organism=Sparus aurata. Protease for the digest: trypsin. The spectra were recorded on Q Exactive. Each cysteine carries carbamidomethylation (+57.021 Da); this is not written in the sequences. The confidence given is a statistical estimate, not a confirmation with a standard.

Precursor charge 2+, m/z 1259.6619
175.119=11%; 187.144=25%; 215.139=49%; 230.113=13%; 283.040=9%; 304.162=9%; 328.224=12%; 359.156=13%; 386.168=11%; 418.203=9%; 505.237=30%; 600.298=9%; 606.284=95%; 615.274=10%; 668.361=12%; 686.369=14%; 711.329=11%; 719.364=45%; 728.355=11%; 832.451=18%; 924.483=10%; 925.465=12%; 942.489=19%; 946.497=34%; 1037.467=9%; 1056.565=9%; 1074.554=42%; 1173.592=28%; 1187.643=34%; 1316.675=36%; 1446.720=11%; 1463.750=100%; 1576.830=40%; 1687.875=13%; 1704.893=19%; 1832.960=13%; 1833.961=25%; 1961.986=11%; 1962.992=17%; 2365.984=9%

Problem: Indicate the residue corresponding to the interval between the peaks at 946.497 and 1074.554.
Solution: Measured gap 128.057 versus residue mass 128.059: a match to glutamine (Q).

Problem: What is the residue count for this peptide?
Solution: Number of residues: 21.

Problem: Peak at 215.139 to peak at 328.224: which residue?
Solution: The gap is 113.085, which matches leucine or isoleucine (L/I), residue mass 113.084.

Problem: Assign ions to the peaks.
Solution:
175.119,y(1) +R
304.162,y(2) +E
418.203,y(3) +N
505.237,y(4) +S
606.284,y(5) +T
719.364,y(6) +I
832.451,y(7) +L
946.497,y(8) +N
1074.554,y(9) +Q
1187.643,y(10) +L
1316.675,y(11) +E
1463.750,y(12) +F
1576.830,y(13) +I
1704.893,y(14) +Q
1832.960,y(15) +Q
1961.986,y(16) +E
215.139,b(2) +TI
328.224,b(3) +I
686.369,b(6) +TQE
942.489,b(8) +QQ
1446.720,y(12)-NH3
1687.875,y(14)-NH3
668.361,b(6)-H2O
924.483,b(8)-H2O
925.465,b(8)-NH3
187.144,a(2)
230.113,int TQ
359.156,int TQE
386.168,int QEQ
1833.961,y(15) isotope
1962.992,y(16) isotope

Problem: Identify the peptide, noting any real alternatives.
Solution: TIITQEQQIFELQNLITSNER
Est. probability: 0.99
Lower-ranked matches: none